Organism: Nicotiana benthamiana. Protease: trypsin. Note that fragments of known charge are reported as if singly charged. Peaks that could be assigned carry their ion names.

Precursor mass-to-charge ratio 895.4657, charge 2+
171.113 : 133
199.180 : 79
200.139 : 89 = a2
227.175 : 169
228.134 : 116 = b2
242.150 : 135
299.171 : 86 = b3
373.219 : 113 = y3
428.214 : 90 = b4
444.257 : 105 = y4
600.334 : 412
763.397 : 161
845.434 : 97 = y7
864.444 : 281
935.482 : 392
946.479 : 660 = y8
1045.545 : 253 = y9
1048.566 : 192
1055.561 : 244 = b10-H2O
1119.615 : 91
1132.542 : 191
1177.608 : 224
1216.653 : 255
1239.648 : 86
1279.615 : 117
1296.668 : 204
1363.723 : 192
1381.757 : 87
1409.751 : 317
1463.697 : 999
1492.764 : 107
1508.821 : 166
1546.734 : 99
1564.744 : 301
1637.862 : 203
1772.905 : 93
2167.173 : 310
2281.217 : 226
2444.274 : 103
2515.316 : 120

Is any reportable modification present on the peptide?
Yes, this peptide has carbamidomethylation on C11.

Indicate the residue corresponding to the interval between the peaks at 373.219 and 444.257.
The peaks are 71.038 apart, matching alanine (A) with residue mass 71.037.

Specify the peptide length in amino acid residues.
It contains 16 residues.

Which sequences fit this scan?
NLAEFGIVTQC[Carbamidomethyl]IAPTR
Confidence in the match: secure, 99%

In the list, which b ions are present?
b2, b3 and b4.

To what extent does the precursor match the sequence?
Referenced to the computed m/z of 895.4669, the error is -1.3 ppm.

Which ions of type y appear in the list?
y3, y4, y7, y8 and y9.